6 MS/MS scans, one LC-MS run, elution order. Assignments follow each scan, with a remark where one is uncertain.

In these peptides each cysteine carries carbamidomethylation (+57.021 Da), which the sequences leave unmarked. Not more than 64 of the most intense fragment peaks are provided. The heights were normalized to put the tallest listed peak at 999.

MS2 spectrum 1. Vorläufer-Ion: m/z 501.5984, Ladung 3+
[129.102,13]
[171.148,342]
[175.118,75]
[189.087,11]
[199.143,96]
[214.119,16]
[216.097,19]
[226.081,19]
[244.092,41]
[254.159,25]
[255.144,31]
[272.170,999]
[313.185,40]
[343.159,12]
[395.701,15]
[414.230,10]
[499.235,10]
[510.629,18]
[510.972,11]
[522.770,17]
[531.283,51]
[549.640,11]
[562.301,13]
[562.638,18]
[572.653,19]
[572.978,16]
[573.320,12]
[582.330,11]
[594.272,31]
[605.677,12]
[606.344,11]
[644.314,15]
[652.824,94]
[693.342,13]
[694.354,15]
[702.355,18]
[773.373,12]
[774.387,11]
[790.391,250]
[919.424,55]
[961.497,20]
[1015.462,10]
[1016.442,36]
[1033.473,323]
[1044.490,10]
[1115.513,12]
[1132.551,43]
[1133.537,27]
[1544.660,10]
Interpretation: VVNEPVGGAHRDPR
Probability correct: 90%
Competing matches: none close
Monoisotopic mass: 1501.7750 Da; Error: -1.1 ppm; Share of listed intensity explained: 64%; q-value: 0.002
Annotation: 171.15 (a2), 175.12 (y1), 199.14 (b2), 214.12 (internal VN), 216.10 (internal NE-28), 226.08 (internal NE-18), 244.09 (internal NE), 254.16 (y2-18), 255.14 (y2-17), 272.17 (y2), 313.19 (b3), 343.16 (internal VNE), 395.70 (y7-18^2), 522.77 (y10-17^2), 531.28 (y10^2), 644.31 (y12-17^2), 652.82 (y12^2), 702.36 (y13^2)

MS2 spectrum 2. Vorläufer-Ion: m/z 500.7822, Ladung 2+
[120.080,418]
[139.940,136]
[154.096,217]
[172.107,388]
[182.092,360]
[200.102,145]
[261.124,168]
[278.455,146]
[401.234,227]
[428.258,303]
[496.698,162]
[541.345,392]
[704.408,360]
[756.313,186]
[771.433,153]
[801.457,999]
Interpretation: QAPYLGPVR
Probability correct: 90%
Competing matches: none close
Monoisotopic mass: 999.5502 Da; Error: -0.3 ppm; Share of listed intensity explained: 70%; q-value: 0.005
Annotation: 172.11 (a2), 182.09 (b2-18), 200.10 (b2), 261.12 (internal PY), 401.23 (y7^2), 428.26 (y4), 541.35 (y5), 704.41 (y6), 801.46 (y7)

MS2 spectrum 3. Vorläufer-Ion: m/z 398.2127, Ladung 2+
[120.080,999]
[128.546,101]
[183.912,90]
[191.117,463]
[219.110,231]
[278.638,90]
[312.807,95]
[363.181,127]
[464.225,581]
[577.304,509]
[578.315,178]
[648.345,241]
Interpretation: FAITGMR
Probability correct: 85%
Competing matches: none close
Monoisotopic mass: 794.4109 Da; Error: -0.1 ppm; Share of listed intensity explained: 85%; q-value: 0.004
Annotation: 120.08 (immonium F), 191.12 (a2), 219.11 (b2), 363.18 (y3), 464.23 (y4), 577.30 (y5), 648.35 (y6)

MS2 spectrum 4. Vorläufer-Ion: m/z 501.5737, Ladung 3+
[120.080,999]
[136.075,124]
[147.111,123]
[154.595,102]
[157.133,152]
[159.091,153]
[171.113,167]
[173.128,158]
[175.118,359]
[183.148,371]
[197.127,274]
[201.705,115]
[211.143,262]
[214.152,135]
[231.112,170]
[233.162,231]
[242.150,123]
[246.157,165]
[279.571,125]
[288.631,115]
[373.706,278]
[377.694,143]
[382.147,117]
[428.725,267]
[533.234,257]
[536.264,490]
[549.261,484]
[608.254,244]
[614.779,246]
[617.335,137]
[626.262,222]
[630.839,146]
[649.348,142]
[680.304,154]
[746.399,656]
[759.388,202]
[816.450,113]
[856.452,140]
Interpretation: no peptide assigned

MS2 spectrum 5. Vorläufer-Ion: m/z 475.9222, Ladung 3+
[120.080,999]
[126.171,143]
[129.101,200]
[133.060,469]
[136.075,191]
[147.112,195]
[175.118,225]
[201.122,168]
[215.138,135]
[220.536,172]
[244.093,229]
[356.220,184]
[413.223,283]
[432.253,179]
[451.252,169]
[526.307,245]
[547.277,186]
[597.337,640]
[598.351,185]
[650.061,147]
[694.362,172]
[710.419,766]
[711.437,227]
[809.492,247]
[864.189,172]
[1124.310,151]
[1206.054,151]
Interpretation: DQELMVLALTHR
Probability correct: 99%
Competing matches: none close
Monoisotopic mass: 1424.7446 Da; Error: +0.1 ppm; Share of listed intensity explained: 36%; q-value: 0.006
Annotation: 175.12 (y1), 244.09 (b2), 413.22 (y3), 526.31 (y4), 597.34 (y5), 710.42 (y6), 809.49 (y7)

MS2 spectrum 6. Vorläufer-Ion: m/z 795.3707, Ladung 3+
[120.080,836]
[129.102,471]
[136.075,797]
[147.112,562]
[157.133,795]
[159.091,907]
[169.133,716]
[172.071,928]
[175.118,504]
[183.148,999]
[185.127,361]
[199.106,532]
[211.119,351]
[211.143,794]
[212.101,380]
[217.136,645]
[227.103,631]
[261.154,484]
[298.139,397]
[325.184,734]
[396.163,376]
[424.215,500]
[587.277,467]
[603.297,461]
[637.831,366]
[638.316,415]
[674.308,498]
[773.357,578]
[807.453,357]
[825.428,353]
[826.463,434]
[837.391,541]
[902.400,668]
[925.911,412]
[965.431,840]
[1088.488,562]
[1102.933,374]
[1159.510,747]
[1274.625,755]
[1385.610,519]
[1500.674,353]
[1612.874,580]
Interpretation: no reliable match

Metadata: The peptides result from digestion with trypsin. Fragment spectra were generated by HCD and measured on Orbitrap Exploris 480.